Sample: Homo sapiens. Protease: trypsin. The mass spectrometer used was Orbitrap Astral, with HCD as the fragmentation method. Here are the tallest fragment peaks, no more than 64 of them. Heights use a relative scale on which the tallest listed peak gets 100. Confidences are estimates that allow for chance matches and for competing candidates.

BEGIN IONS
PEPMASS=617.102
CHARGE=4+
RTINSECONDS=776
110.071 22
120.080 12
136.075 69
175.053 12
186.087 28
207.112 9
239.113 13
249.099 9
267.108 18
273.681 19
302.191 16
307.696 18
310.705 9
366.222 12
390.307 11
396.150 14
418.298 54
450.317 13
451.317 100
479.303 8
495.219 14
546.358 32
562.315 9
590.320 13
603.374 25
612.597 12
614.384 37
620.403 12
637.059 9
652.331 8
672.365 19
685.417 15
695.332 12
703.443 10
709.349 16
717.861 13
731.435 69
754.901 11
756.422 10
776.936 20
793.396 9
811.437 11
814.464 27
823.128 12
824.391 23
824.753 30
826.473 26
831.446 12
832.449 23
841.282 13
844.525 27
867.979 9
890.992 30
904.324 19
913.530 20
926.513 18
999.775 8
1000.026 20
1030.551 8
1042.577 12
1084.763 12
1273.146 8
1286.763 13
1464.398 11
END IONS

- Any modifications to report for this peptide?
  Yes. What should be reported: a TMTpro tag on the N-terminus and a TMTpro tag on K16.

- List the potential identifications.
  [+304.2071]-LQGQLLSIEHEVEAYK[+304.2071] 99%

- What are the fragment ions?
  110.071 imm(H) | 136.075 imm(Y) | 186.087 int QG | 239.113 int EH-CO | 249.099 int EH-H2O | 267.108 int EH | 307.696 y2++ | 390.307 a1 | 396.150 int EHE | 418.298 b1 | 451.317 y1 | 495.219 int EHEV | 546.358 b2 | 590.320 y7++ | 603.374 b3 | 612.597 p-H2O++++ | 614.384 y2 | 685.417 y3 | 703.443 a4 | 731.435 b4 | 754.901 y10++ | 776.936 b11++ | 811.437 y11++ | 814.464 y4 | 826.473 b12++ | 844.525 b5 | 867.979 y12++ | 890.992 b13++ | 913.530 y5 | 926.513 b14++ | 1042.577 y6 | 1286.763 b9

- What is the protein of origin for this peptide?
  Dynamin-3 (DNM3, Q9UQ16), residues 300 to 315.

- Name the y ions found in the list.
  y1, y2, y3, y4, y5, y6, y7, y10, y11 and y12.

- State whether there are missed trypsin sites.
  Missed sites: 0.

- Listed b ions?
  b1, b2, b3, b4, b5, b9, b11, b12, b13 and b14.